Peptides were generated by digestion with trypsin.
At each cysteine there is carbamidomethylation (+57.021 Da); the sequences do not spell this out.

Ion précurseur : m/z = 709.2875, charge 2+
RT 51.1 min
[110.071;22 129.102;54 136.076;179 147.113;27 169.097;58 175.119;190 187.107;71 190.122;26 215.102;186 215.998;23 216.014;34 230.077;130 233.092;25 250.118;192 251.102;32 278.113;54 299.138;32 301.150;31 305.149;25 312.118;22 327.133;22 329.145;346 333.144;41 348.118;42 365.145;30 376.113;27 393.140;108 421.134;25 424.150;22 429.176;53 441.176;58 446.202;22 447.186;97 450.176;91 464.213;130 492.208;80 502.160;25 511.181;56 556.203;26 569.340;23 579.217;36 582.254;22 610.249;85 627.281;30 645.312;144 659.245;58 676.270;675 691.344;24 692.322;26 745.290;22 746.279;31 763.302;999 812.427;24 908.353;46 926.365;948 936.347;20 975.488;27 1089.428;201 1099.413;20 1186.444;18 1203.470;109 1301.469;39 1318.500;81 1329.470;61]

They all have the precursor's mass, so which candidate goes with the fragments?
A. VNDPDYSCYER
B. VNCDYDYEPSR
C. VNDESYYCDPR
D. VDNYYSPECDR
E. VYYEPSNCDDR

(D)
The b and y ion matches total 4 for A, 2 for B, 4 for C, 12 for D and 2 for E.

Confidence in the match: very strong
What each peak is:
ion	m/z
y1	175.12
y3	450.18
y4	579.22
y5	676.27
y6	763.30
y7	926.37
y8	1089.43
y9	1203.47
y10	1318.50
b2	215.10
b3	329.15
b4	492.21
y5-NH3	659.25
y6-H2O	745.29
y6-NH3	746.28
y7-H2O	908.35
y9-NH3	1186.44
y10-NH3	1301.47
b3-NH3	312.12
a2	187.11
a3	301.15
a4	464.21
internal DN	230.08
internal YS-H2O	233.09
internal NY-CO	250.12
internal YS	251.10
internal NY	278.11
internal YY-CO	299.14
internal YY	327.13
internal DNY	393.14
internal NYY	441.18
internal PECD	502.16
internal DNYY	556.20
Y immonium	136.08